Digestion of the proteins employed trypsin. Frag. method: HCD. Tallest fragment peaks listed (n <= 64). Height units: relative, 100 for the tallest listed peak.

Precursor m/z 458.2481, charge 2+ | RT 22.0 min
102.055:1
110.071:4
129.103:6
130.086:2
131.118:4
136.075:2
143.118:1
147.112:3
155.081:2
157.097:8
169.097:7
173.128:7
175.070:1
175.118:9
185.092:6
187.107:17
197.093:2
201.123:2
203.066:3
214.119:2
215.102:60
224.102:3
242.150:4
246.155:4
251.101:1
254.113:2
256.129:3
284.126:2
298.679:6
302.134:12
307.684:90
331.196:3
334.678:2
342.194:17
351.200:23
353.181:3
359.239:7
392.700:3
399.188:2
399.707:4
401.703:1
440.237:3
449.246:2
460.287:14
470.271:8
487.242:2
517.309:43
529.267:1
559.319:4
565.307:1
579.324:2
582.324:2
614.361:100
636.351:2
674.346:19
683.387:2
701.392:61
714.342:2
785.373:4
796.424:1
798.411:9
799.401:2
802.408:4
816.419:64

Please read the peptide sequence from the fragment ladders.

Precursor m/z = 458.2481, charge = 2+, neutral mass = 914.482 Da.

With water plus a proton (19.018) as the starting point, the y ladder from the C-terminus reads:
y1 175.118: +156.100 = R
y2 246.155: +71.037 = A
y3 359.239: +113.084 = L/I
y4 460.287: +101.048 = T
y5 517.309: +57.022 = G
y6 614.361: +97.052 = P
y7 701.392: +87.031 = S
y8 816.419: +115.027 = possibly D
From the last y ion to the intact peptide (MH+): 99.07 = V

b ladder from the N-terminus, baseline proton = 1.007:
b2 215.102: +214.095 = a gap that could be D + V
b3 302.134: +87.032 = S
b4 399.188: +97.054 = P

Reading, N- to C-terminus: V{115.027}SPGTLAR (unresolved stretches are given as masses). Leu and Ile weigh the same, so both are written L.

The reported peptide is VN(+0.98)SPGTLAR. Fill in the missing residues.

Gap 115.027 -> N(+0.98) (115.027)
Whole peptide: calculated 914.482 Da, measured 914.482.

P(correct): 99%
Annotation: 155.081 = internal PG, 157.097 = internal SP-CO, 175.070 = internal N(+0.98)S-CO, 175.118 = y1, 185.092 = internal SP, 187.107 = a2, 197.093 = b2-H2O, 203.066 = internal N(+0.98)S, 215.102 = b2, 246.155 = y2, 256.129 = internal PGT, 284.126 = b3-H2O, 298.679 = y6-H2O^2, 302.134 = b3, 307.684 = y6^2, 342.194 = y7-H2O^2, 351.200 = y7^2, 359.239 = y3, 399.188 = b4, 399.707 = y8-H2O^2, 449.246 = precursor-H2O^2, 460.287 = y4, 517.309 = y5, 614.361 = y6, 683.387 = y7-H2O, 701.392 = y7, 798.411 = y8-H2O, 816.419 = y8